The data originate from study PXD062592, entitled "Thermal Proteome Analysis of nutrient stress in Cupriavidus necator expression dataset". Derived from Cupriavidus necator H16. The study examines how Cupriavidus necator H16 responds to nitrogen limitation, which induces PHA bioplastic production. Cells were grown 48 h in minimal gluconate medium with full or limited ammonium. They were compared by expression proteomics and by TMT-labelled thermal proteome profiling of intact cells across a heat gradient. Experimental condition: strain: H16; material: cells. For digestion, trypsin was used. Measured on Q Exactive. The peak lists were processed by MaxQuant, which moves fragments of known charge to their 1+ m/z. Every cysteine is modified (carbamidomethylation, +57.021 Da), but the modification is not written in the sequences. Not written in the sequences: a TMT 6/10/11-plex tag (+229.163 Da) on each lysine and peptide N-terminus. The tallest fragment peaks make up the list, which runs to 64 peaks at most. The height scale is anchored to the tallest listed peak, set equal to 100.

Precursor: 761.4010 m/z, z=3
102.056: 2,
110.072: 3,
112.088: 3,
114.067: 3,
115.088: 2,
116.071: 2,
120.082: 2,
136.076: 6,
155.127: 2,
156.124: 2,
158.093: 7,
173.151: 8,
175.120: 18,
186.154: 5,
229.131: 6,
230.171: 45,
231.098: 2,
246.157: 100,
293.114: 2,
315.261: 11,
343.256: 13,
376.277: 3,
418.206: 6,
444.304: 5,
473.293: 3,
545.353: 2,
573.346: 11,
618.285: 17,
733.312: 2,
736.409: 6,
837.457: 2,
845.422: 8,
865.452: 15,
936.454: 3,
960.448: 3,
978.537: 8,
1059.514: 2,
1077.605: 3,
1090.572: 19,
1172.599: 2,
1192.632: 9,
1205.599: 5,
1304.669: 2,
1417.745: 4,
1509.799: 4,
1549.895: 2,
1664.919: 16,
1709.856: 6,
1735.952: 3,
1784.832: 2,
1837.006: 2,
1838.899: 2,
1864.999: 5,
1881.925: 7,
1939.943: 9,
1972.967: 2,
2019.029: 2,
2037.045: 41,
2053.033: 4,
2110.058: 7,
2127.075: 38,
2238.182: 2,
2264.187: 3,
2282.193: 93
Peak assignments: 175.120 = y1; 246.157 = y2; 418.206 = y4; 618.285 = y6; 733.312 = y7; 1090.572 = y8; 1205.599 = y9; 1304.669 = y10; 1417.745 = y11; 1709.856 = y13; 1838.899 = y14; 1939.943 = y15; 343.256 = b1; 444.304 = b2; 573.346 = b3; 736.409 = b4; 865.452 = b5; 978.537 = b6; 1077.605 = b7; 1192.632 = b8; 1549.895 = b9; 1664.919 = b10; 1735.952 = b11; 1864.999 = b12; 2037.045 = b14; 158.093 = y1-NH3; 229.131 = y2-NH3; 2019.029 = b14-H2O; 315.261 = a1; 545.353 = a3; 837.457 = a5; 1837.006 = a12; 2282.193 = p; 231.098 = internal TE; 293.114 = internal EY; 473.293 = internal DK; 102.056 = immonium E; 112.088 = immonium R-NH3; 136.076 = immonium Y; 230.171 = intact tag
Candidates, best first:
1. ITEYELVDKDAEGDAR (prob. 99%)
Elemental formula: C93[13C]8H162N22[15N]2O35; Mass error: -1.4 ppm; Matched intensity: 81%; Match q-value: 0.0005; Stretches of unproven order: G13-D14